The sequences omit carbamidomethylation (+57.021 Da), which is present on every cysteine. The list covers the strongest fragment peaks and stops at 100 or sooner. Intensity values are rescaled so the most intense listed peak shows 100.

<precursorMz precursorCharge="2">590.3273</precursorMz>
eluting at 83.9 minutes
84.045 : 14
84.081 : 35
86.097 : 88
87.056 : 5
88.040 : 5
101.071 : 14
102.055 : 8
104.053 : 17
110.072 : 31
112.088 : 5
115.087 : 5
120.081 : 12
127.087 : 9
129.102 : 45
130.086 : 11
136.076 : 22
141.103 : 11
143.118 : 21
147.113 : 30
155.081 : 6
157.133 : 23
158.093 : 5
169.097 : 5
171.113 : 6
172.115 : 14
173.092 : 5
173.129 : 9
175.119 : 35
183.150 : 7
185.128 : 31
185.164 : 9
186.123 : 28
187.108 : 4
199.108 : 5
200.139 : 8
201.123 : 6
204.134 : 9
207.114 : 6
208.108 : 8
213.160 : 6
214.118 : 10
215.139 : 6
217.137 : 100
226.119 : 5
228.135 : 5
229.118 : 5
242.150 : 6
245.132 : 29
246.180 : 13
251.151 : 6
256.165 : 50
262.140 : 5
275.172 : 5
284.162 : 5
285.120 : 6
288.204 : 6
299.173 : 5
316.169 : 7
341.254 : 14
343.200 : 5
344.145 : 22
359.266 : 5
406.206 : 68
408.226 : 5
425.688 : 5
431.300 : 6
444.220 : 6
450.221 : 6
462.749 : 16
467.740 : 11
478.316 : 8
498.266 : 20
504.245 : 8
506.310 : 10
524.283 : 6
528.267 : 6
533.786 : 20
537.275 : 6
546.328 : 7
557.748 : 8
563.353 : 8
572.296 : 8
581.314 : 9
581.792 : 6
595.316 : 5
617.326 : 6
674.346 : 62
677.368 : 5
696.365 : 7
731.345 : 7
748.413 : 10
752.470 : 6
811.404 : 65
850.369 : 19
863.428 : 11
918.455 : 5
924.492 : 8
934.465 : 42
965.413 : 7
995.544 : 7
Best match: LAAIHGIEAER, 0.99
Mods: none
Chemical formula: C51H86N16O16
Theoretical neutral mass: 1178.6408 Da
Error: -0.6 ppm
Bond coverage: 8 of 10
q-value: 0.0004
Neutral mass: 1178.640 Da
Peaks accounted for: 84.045 imm. E-H2O | 86.097 imm. L/I | 102.055 imm. E | 110.072 imm. H | 112.088 imm. R-NH3 | 157.133 a2 | 158.093 y1-NH3 | 175.119 y1 | 185.128 b2 | 256.165 b3 | 406.206 y7^2+ | 462.749 y8^2+ | 478.316 a5 | 498.266 y9^2+ | 504.245 y4 | 506.310 b5 | 533.786 y10^2+ | 617.326 y5 | 674.346 y6 | 811.404 y7 | 924.492 y8
Probable co-eluting peptide: MIADAMDKVGK (2+), giving 147.113 y1 | 204.134 y2 | 245.132 b2 | 316.169 b3 | 431.300 y4 | 546.328 y5 | 677.368 y6 | 863.428 y8 | 934.465 y9

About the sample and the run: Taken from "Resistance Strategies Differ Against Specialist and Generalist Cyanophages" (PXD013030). The digesting enzyme was trypsin. MS2 spectra: HCD, acquired on Q Exactive.